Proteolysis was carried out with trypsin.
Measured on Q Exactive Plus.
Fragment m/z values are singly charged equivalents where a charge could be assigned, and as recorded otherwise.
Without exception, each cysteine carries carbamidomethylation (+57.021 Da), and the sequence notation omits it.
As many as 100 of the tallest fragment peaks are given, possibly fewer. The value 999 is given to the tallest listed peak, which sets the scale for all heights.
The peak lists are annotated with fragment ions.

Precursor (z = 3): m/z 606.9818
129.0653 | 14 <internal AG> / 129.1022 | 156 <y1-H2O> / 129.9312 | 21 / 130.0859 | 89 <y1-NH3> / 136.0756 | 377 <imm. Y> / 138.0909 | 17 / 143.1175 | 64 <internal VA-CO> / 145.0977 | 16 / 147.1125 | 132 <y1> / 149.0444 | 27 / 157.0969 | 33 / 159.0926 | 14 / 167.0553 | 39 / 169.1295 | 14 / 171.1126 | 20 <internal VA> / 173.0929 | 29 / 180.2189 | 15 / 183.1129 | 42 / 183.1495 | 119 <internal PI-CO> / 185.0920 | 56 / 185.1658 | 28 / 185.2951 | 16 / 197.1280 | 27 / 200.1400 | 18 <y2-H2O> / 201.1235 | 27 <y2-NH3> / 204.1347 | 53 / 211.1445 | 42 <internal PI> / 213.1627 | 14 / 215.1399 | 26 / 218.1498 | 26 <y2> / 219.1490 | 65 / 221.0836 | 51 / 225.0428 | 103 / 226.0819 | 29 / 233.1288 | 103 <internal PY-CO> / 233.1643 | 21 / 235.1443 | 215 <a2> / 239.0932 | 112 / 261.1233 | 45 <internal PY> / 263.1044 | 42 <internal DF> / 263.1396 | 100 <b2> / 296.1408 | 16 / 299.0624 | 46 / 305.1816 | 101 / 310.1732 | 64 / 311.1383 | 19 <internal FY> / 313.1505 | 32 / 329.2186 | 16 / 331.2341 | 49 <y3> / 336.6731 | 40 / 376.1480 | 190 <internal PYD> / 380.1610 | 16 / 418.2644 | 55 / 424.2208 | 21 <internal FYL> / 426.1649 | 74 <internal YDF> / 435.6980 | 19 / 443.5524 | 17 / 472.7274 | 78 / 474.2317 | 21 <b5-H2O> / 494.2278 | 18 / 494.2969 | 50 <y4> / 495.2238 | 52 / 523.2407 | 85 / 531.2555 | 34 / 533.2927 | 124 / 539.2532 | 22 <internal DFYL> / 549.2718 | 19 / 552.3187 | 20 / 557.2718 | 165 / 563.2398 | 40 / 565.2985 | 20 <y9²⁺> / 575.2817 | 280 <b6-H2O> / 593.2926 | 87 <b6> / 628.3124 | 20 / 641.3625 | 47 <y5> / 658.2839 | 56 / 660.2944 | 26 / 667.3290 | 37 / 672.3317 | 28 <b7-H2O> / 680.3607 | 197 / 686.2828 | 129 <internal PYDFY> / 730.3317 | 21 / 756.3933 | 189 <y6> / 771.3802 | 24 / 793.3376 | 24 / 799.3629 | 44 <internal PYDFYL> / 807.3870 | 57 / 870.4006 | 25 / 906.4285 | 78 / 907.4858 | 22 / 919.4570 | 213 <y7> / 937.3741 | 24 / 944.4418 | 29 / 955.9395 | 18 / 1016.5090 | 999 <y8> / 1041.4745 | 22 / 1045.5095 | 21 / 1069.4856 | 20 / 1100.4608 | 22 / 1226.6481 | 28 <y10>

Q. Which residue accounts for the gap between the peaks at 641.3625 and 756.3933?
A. The gap is 115.0308, which matches aspartate (D), residue mass 115.0269.

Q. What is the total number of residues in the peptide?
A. It has 16 residues.

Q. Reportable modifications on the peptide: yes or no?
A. No modifications to list.

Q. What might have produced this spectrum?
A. YVAGTTPIPYDFYLAK
Match confidence: secure

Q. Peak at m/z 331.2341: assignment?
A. The signal at m/z 331.2341 is annotated y3: the last 3 residues (LAK), charge 1+.